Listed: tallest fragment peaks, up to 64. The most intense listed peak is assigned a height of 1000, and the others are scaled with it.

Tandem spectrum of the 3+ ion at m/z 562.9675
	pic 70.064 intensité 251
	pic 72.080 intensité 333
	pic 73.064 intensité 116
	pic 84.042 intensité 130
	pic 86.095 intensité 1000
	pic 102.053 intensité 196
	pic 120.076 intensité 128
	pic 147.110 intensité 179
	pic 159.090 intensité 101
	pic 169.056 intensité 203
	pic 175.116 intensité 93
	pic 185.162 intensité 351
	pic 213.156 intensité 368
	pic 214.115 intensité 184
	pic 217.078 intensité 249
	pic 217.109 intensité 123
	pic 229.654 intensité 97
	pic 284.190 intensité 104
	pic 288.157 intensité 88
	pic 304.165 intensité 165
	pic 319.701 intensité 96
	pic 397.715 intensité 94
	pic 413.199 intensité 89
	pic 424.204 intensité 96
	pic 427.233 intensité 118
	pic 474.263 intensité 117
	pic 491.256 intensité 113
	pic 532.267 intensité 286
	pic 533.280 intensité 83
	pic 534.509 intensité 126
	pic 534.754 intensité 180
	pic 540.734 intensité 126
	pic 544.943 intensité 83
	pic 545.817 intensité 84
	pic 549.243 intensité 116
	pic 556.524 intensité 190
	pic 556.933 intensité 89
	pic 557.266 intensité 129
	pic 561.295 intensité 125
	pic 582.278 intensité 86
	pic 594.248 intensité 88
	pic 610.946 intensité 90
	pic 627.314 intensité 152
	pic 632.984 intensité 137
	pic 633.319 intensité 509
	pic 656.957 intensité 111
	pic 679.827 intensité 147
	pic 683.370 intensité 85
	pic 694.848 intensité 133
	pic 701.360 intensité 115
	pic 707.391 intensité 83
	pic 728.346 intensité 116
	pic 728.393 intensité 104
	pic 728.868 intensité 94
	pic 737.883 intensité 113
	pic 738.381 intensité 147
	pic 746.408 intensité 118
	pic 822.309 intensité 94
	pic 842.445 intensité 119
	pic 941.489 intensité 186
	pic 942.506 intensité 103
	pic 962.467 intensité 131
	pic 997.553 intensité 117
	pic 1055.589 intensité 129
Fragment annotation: 175.12 y1, 304.17 y2, 217.11 y3^2, 532.27 y4, 633.32 y5, 746.41 y6, 962.47 y8, 737.88 y14^2, 213.16 b2, 941.49 b10, 728.39 y6-18, 557.27 y10-17^2, 679.83 y13-17^2, 728.87 y14-18^2, 185.16 a2, 70.06 immonium P, 72.08 immonium V, 86.10 immonium L/I, 738.38 y14^2 isotope
What it could be:
* LVVGSTPASELTVEER [99%]
Modified residues: none | Elemental formula: C72H123N19O27 | Theoretical neutral mass: 1685.8836 Da | Precursor mass error: -1.7 ppm | Explained intensity: 46% | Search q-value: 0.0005

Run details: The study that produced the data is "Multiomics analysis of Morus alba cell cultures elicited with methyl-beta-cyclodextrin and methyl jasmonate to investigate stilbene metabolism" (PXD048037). This sample is of Morus alba origin. Sample details: material: suspension culture cells; extract: total protein, phenol extraction, tryptic digest. The peptides come from proteins digested with trypsin. Instrument used: 6550 iFunnel Q-TOF LC/MS. Fragmentation used: CID.